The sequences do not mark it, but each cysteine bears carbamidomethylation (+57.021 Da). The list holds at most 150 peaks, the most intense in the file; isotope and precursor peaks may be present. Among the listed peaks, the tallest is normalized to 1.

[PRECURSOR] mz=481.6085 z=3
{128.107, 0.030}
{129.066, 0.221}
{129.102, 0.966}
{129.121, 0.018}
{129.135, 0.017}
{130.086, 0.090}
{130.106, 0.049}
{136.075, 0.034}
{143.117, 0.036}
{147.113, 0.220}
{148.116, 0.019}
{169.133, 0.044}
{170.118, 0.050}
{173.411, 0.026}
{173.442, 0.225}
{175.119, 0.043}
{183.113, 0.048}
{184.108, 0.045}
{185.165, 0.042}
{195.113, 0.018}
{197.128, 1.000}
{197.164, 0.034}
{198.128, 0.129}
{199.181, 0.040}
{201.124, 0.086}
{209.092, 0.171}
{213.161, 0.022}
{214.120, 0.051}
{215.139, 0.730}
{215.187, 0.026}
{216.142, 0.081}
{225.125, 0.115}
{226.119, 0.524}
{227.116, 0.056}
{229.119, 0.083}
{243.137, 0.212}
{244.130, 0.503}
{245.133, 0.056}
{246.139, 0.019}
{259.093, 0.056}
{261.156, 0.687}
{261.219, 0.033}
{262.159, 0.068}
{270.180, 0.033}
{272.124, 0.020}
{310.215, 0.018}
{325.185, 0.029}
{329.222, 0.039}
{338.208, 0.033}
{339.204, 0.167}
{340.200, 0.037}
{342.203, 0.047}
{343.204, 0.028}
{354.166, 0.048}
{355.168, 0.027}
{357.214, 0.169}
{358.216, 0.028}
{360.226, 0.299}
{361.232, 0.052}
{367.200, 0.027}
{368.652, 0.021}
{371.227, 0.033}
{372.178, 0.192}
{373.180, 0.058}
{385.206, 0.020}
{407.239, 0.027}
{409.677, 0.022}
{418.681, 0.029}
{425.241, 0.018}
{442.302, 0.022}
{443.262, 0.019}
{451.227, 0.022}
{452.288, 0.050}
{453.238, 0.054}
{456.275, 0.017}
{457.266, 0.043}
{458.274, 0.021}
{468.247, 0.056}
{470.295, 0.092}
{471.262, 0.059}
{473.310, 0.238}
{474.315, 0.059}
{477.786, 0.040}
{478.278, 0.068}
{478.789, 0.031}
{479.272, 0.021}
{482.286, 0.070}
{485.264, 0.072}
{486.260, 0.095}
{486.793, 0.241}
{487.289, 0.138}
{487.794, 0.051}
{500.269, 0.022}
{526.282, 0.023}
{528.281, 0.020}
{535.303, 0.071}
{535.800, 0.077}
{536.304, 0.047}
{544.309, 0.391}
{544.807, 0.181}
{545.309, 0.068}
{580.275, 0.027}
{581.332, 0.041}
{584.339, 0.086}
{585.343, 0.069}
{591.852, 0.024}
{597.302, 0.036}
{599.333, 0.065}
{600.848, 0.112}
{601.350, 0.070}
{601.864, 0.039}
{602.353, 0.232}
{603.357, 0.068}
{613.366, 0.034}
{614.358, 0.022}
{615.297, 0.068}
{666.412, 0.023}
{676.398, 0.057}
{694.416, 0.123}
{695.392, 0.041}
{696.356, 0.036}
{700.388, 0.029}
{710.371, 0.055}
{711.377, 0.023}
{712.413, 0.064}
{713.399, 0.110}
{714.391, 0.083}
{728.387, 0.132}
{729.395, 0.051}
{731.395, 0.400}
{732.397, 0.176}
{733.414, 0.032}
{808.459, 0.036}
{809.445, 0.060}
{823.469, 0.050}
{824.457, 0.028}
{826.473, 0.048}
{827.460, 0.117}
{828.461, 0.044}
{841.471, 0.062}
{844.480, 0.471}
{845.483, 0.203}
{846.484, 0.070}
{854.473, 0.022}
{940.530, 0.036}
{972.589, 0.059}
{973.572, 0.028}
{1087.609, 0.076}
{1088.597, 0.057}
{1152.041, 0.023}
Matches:
#1 EIIDKLEELVNK (0.99)
Modified residues: none | Calculated monoisotopic mass: 1441.8028 Da | Precursor error: +0.6 ppm | Intensity explained: 63% | Bond coverage: 10 of 11 | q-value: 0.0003 | Precursor neutral mass: 1441.804 Da | Stretches of unproven order: E1-I2
Matched peaks: 147.113 (y1); 261.156 (y2); 360.226 (y3); 473.310 (y4); 602.353 (y5); 731.395 (y6); 844.480 (y7); 972.589 (y8); 486.793 (y8²⁺); 1087.609 (y9); 544.309 (y9²⁺); 600.848 (y10²⁺); 243.137 (b2); 599.333 (b5); 841.471 (b7); 129.102 (y1-H2O); 130.086 (y1-NH3); 244.130 (y2-NH3); 584.339 (y5-H2O); 826.473 (y7-H2O); 827.460 (y7-NH3); 477.786 (y8-H2O²⁺); 478.278 (y8-NH3²⁺); 535.303 (y9-H2O²⁺); 535.800 (y9-NH3²⁺); 591.852 (y10-H2O²⁺); 225.125 (b2-H2O); 338.208 (b3-H2O); 453.238 (b4-H2O); 581.332 (b5-H2O); 694.416 (b6-H2O); 695.392 (b6-NH3); 823.469 (b7-H2O); 215.139 (a2); 185.165 (internal-LV-CO); 201.124 (internal-ID-CO); 213.161 (internal-LV); 214.120 (internal-VN); 229.119 (internal-ID); 259.093 (internal-EE); 342.203 (internal-IID); 354.166 (internal-LEE-H2O); 357.214 (internal-IDK); 371.227 (internal-KLE); 372.178 (internal-LEE); 485.264 (internal-LEEL); 486.260 (internal-DKLE); 148.116 (y1 isotope); 216.142 (a2 isotope); 245.133 (y2-NH3 isotope); 246.139 (y2-NH3 2nd isotope); 262.159 (y2 isotope); 358.216 (internal-IDK isotope); 361.232 (y3 isotope); 373.180 (internal-LEE isotope); 474.315 (y4 isotope); 536.304 (y9-NH3²⁺ isotope); 544.807 (y9²⁺ isotope); 545.309 (y9²⁺ 2nd isotope); 601.350 (y10²⁺ isotope); 603.357 (y5 isotope); 732.397 (y6 isotope); 828.461 (y7-NH3 isotope); 845.483 (y7 isotope); 846.484 (y7 2nd isotope)

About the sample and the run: The sample material stems from Fusobacterium nucleatum subsp. nucleatum ATCC 23726. The sample: strain: ATCC 23726. Proteolytic enzyme: trypsin. These are HCD spectra acquired on Orbitrap Fusion.